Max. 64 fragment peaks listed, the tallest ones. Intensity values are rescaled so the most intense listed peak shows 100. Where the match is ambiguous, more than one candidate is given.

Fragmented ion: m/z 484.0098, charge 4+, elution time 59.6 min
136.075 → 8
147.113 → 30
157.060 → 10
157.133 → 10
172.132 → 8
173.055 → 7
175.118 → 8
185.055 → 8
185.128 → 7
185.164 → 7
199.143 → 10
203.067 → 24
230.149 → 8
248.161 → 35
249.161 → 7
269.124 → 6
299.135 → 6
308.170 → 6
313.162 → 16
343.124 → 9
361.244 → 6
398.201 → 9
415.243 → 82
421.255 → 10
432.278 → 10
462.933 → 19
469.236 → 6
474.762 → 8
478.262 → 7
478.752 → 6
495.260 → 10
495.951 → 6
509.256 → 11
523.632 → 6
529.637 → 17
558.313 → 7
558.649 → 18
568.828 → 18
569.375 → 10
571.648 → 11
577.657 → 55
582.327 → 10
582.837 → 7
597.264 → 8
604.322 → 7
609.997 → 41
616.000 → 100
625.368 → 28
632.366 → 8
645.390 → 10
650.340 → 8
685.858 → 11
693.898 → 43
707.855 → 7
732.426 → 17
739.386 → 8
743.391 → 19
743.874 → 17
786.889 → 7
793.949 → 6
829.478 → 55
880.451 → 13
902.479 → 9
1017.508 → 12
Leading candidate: SN(deam)GSTVHIGIHPSNVAITK (98%)
Monoisotopic mass: 1932.0065 Da
Bonds covered: 15 of 18
Measured neutral mass: 1932.010 Da
Labelled peaks: 147.11 y1, 157.13 internal AI-28, 173.06 internal N(deam)G, 185.06 b2-18, 185.13 internal AI, 203.07 b2, 230.15 y2-18, 248.16 y2, 299.14 internal PSN, 308.17 internal HIG, 361.24 y3, 398.20 internal PSNV, 415.24 y8^2, 421.26 internal HIGI, 432.28 y4, 462.93 y13^3, 474.76 y9-18^2, 495.95 y14^3, 529.64 y15^3, 558.65 y16^3, 568.83 y11^2, 577.66 y17^3, 582.33 internal PSNVAI, 616.00 y18^3, 625.37 y12^2, 645.39 y6, 693.90 y13^2, 732.43 y7, 786.89 b16^2, 793.95 y15^2, 829.48 y8

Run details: The study's record names Caenorhabditis briggsae and Pristionchus pacificus. Conditions of this sample: material: whole animals (gravid adults); genotype: wild type; treatment: IgG control (rabbit IgG); time: adult; extract: immunoprecipitation. Cleavage enzyme: trypsin. Data were collected with HCD fragmentation on Q Exactive Plus.